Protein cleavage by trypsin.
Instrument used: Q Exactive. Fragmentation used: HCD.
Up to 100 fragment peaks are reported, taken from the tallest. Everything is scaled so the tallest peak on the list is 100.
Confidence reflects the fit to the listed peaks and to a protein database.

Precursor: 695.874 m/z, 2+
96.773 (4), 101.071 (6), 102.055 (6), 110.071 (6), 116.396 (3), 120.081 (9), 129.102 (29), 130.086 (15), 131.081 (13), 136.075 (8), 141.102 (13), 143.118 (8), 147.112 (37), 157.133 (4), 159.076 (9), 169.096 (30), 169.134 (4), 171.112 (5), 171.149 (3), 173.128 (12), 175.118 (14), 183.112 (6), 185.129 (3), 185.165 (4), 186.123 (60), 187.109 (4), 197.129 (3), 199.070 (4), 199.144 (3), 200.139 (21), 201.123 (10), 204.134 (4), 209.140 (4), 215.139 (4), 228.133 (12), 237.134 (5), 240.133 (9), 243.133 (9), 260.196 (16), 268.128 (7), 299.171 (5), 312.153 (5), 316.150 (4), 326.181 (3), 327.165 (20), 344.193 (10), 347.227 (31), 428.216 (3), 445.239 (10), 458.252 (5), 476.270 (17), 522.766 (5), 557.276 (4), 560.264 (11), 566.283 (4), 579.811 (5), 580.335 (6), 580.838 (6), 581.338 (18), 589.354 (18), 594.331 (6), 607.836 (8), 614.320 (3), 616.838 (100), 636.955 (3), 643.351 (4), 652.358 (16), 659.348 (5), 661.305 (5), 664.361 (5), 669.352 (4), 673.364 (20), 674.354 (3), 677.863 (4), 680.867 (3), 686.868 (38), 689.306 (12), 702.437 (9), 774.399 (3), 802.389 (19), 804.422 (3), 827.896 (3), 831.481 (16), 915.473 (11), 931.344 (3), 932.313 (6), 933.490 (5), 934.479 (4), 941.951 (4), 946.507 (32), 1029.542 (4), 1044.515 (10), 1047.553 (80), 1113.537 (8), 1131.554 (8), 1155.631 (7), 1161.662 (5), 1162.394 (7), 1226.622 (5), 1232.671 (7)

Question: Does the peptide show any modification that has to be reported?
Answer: Yes. Mods: carbamidomethylation on K3.

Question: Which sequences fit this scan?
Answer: SAK[+57.0215]TDEILESLK
Confidence in the match: highly likely
Competing matches: none

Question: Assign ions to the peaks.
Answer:
  102.055 imm. E
  129.102 y1-H2O
  130.086 y1-NH3
  131.081 a2
  147.112 y1
  159.076 b2
  173.128 internal SL-CO
  183.112 internal SL-H2O
  201.123 internal SL
  215.139 internal EI-CO
  243.133 internal EI
  260.196 y2
  326.181 b3-H2O
  327.165 b3-NH3
  344.193 b3
  347.227 y3
  428.216 b4-NH3
  445.239 b4
  476.270 y4
  522.766 b9(2+)
  557.276 b10-H2O(2+)
  560.264 b5
  566.283 b10(2+)
  589.354 y5
  607.836 y10-H2O(2+)
  616.838 y10(2+)
  643.351 y11-H2O(2+)
  652.358 y11(2+)
  686.868 precursor-H2O(2+)
  689.306 b6
  702.437 y6
  774.399 a7
  802.389 b7
  831.481 y7
  915.473 b8
  946.507 y8
  1029.542 y9-H2O
  1044.515 b9
  1047.553 y9
  1113.537 b10-H2O
  1131.554 b10
  1226.622 b11-H2O
  1232.671 y10

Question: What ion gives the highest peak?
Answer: The annotation at m/z 616.838 is y10(2+), which stands for the last 10 residues (KTDEILESLK), charge 2+.

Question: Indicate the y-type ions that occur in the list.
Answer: y1, y2, y3, y4, y5, y6, y7, y8, y9, y10 and y11.